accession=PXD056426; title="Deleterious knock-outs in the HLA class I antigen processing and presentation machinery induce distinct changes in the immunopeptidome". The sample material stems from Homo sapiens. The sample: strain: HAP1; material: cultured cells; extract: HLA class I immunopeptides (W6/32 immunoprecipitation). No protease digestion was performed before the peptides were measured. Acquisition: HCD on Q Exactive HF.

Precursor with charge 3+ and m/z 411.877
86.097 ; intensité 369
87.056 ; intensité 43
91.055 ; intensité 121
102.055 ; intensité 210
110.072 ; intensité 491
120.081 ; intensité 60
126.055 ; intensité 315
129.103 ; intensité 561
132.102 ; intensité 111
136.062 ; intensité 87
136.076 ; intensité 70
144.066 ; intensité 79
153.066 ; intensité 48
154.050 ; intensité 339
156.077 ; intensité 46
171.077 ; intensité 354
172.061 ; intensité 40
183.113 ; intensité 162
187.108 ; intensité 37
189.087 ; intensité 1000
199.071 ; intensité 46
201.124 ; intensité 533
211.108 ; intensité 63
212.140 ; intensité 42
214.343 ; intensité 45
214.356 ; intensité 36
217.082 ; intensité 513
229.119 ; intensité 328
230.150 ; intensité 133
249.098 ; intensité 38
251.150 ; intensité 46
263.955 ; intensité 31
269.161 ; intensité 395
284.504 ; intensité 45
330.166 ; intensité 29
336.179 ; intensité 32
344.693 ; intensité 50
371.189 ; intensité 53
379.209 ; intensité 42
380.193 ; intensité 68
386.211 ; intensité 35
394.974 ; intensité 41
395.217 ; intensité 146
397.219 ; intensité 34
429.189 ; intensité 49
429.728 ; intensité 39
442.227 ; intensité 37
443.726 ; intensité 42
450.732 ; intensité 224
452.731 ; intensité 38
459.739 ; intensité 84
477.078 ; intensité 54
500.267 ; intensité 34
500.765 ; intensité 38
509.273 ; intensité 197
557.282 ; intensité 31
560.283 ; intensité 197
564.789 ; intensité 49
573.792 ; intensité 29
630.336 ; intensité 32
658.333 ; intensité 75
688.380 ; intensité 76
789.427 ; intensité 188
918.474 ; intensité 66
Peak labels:
y1	132.10
y2	269.16
y3	397.22
y4	560.28
y5	688.38
y5(2+)	344.69
y6	789.43
y6(2+)	395.22
y7	918.47
y7(2+)	459.74
y8(2+)	509.27
y9(2+)	573.79
b2	217.08
y2-H2O	251.15
y3-H2O	379.21
y3-NH3	380.19
y5-NH3(2+)	336.18
y6-H2O(2+)	386.21
y7-H2O(2+)	450.73
y8-H2O(2+)	500.27
y9-H2O(2+)	564.79
b2-H2O	199.07
a2	189.09
int. EV-CO	201.12
int. EV-H2O	211.11
int. TK-H2O	212.14
int. EV	229.12
int. TK	230.15
int. VET	330.17
int. YQH	429.19
int. KYQH	557.28
immonium L/I	86.10
immonium E	102.06
immonium H	110.07
immonium Y	136.08
y8-H2O(2+) iso1	500.77
Peptide matches: {"SEVETKYQHL": "secure, 99%"}
Modifications: none
Molecular formula: C54H84N14O19
Monoisotopic mass: 1232.6037 Da
Cleavages seen: 9 of 9
Protein: Early endosome antigen 1 (EEA1, Q15075)
Protein positions: 382-391
Taxon: Homo sapiens
Order not shown by the fragments: none